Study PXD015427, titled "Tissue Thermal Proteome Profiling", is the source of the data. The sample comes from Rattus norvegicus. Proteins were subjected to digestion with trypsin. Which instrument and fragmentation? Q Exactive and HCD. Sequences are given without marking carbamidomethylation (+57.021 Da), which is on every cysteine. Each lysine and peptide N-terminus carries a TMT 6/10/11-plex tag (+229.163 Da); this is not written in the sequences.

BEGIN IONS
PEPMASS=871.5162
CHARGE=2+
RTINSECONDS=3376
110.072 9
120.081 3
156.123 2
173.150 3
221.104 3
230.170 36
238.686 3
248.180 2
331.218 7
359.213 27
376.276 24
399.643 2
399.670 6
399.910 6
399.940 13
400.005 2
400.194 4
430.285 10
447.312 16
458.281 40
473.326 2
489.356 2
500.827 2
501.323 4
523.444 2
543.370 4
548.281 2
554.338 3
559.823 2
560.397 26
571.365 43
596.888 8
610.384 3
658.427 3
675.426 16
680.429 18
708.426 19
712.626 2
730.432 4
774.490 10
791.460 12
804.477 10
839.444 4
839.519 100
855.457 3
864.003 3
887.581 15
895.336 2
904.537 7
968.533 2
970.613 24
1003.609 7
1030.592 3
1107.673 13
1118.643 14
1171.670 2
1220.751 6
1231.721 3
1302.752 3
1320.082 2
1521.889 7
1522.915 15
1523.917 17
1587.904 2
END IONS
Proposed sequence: EVLHM(ox)LVDLAK - 99%
Modified residues: oxidation on M5; Elemental formula: C73[13C]8H138N16[15N]2O21S; Cleavages seen: 10 of 10; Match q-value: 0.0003
Fragment matches: 110.072 = imm H; 230.170 = whole tag; 331.218 = a(1); 359.213 = b(1); 376.276 = y(1); 430.285 = a(2); 447.312 = y(2); 458.281 = b(2); 543.370 = a(3); 560.397 = y(3); 571.365 = b(3); 675.426 = y(4); 680.429 = a(4); 708.426 = b(4); 774.490 = y(5); 791.460 = b(5)-CH4SO; 839.519 = p-CH4SO 2+; 855.457 = b(5); 887.581 = y(6); 970.613 = y(7)-CH4SO; 1003.609 = b(7)-CH4SO; 1107.673 = y(8)-CH4SO; 1118.643 = b(8)-CH4SO; 1171.670 = y(8); 1220.751 = y(9)-CH4SO; 1231.721 = b(9)-CH4SO